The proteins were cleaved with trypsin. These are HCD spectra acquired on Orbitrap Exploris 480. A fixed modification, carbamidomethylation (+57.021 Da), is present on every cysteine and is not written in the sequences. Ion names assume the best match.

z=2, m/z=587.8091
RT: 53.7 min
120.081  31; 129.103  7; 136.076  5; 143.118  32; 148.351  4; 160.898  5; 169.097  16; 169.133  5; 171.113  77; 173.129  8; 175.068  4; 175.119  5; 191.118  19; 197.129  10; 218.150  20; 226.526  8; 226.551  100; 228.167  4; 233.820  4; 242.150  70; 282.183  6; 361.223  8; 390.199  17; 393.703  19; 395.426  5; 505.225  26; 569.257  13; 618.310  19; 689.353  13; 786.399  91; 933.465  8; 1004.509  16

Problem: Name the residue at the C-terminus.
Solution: Lysine, written K.

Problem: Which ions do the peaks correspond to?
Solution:
| m/z | ion |
|---|---|
| 218.150 | y2 |
| 390.199 | y4 |
| 505.225 | y5 |
| 618.310 | y6 |
| 689.353 | y7 |
| 786.399 | y8 |
| 393.703 | y8 2+ |
| 933.465 | y9 |
| 1004.509 | y10 |
| 171.113 | b2 |
| 242.150 | b3 |
| 129.103 | y1-H2O |
| 143.118 | a2 |
| 169.097 | int. PA |
| 282.183 | int. PAL |
| 569.257 | int. PALN(+0.98)GD |
| 120.081 | imm F |

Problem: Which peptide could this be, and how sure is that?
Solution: VAAFPALN(+0.98)GDAK
P(correct): 99%

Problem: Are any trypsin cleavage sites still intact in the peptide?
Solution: No site was missed.

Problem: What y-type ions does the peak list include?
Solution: y2, y4, y5, y6, y7, y8, y9 and y10.

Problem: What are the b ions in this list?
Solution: b2 and b3.

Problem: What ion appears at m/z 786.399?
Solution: Assignment for m/z 786.399: y8, i.e. the last 8 residues (PALNGDAK), charge 1+.